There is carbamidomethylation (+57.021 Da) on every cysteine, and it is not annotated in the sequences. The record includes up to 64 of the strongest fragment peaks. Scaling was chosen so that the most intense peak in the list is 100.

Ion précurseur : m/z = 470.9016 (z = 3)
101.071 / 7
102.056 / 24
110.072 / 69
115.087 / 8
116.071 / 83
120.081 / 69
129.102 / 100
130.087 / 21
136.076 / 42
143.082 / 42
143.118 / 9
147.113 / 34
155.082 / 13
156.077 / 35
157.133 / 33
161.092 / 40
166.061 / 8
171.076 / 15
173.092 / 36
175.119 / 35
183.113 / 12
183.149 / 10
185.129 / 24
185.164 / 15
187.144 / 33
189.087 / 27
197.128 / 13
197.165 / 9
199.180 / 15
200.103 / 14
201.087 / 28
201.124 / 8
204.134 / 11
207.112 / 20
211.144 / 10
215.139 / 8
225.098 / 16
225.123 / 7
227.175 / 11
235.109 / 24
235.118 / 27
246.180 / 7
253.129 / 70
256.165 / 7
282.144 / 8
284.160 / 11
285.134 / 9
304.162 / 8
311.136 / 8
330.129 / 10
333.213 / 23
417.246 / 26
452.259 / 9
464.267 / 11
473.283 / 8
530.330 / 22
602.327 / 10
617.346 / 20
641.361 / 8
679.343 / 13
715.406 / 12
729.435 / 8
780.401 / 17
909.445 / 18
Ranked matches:
1) STLAEEYFHSVK (very high)
Molecular formula: C64H95N15O21
Theoretical neutral mass: 1409.6827 Da
Bond coverage: 7 of 11
Protein match: Large ribosomal subunit protein mL46 (mrpl17, Q7S1Z3)
Location: 351-362
Organism: Neurospora crassa
Explained peaks: {"147.113": "y1", "246.180": "y2", "333.213": "y3", "617.346": "y5", "780.401": "y6", "909.445": "y7", "189.087": "b2", "129.102": "y1-H2O", "130.087": "y1-NH3", "452.259": "y4-H2O", "171.076": "b2-H2O", "284.160": "b3-H2O", "161.092": "a2", "330.129": "int. AEE", "102.056": "immonium E", "110.072": "immonium H", "120.081": "immonium F", "136.076": "immonium Y"}

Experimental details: The sample analysed here came from Neurospora crassa. Recorded for this sample: strain: FGSC 2489; genotype: wild type; medium: Vogel's salts, pre-grown on 2% sucrose; treatment: glucomannodextrins; dose: 2 mM; time: 2 minute. Enzyme used for proteolysis: trypsin. The mass spectrometer used for acquisition was Q Exactive.